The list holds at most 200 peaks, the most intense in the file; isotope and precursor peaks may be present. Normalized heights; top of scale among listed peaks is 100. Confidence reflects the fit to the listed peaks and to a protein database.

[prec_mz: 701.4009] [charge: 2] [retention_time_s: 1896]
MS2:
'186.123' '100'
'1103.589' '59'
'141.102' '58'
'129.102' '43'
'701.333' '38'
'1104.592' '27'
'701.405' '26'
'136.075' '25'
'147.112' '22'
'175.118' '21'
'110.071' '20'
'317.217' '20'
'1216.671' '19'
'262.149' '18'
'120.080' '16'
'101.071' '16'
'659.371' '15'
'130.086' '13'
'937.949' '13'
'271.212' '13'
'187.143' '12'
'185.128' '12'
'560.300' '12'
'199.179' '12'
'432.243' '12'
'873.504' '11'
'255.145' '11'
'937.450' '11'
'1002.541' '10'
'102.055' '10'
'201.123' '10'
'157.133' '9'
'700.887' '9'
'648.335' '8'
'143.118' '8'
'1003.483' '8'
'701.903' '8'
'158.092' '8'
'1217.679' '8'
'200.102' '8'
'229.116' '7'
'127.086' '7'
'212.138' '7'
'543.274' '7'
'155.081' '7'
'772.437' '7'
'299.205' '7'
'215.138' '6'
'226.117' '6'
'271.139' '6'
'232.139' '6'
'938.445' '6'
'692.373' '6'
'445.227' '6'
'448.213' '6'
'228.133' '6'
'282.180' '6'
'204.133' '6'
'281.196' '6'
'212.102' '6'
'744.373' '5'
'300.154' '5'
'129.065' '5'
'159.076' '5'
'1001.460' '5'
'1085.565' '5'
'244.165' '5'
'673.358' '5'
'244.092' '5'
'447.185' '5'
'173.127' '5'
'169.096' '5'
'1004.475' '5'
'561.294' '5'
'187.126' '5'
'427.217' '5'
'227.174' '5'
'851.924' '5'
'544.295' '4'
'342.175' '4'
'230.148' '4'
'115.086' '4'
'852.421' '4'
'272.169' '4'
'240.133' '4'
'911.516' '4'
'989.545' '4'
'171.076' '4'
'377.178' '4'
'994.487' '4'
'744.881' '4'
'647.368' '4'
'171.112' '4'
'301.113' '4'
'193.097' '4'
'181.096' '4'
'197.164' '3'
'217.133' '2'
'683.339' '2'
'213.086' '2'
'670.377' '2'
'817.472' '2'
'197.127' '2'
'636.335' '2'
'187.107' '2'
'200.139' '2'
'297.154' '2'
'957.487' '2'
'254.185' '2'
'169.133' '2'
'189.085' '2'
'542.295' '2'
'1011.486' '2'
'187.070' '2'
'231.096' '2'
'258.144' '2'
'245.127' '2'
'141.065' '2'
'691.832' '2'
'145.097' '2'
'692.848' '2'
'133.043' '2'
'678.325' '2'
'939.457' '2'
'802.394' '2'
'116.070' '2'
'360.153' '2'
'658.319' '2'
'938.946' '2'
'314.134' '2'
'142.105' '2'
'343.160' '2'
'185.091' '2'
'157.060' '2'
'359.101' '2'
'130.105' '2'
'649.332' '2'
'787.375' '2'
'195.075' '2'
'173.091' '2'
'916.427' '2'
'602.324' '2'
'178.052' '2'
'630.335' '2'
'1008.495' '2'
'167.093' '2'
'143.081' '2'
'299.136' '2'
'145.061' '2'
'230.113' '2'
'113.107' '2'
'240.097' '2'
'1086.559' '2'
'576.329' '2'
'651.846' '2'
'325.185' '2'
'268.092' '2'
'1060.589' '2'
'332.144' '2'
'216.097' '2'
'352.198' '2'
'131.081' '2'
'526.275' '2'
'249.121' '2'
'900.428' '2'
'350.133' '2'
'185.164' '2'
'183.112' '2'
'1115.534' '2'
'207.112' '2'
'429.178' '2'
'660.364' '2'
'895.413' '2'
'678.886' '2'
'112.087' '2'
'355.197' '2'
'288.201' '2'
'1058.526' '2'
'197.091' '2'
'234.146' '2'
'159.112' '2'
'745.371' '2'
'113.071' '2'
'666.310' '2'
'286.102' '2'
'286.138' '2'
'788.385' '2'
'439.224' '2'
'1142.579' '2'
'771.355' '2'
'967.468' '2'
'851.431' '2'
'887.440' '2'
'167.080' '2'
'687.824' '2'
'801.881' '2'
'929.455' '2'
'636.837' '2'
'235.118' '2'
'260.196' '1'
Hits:
* (cam)-KITETIVQDGLK (more likely than not, 75%)
* K(cam)ITETIVQDGLK (less likely, 10%)
Localization is not certain.
Peak labels, assuming the first: 147.11 is y1; 260.20 is y2; 317.22 is y3; 432.24 is y4; 560.30 is y5; 659.37 is y6; 873.50 is y8; 1002.54 is y9; 1103.59 is y10; 1216.67 is y11; 186.12 is b1; 299.21 is b2; 129.10 is y1-H2O; 130.09 is y1-NH3; 542.30 is y5-H2O; 543.27 is y5-NH3; 281.20 is b2-H2O; 282.18 is b2-NH3; 271.21 is a2; 286.14 is int DGL; 301.11 is int QDG; 314.13 is int TET-H2O; 332.14 is int TET; 343.16 is int VQD; 445.23 is int ITET; 101.07 is Q immonium; 102.06 is E immonium; 130.11 is y1-H2O+i; 187.13 is b1+i; 1104.59 is y10+i; 1217.68 is y11+i

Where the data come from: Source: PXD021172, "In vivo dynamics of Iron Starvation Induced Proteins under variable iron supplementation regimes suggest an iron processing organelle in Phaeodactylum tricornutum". The biological material was derived from Phaeodactylum tricornutum. Sample details: material: cells. Peptides were generated by digestion with trypsin. Acquisition was done on Q Exactive Plus.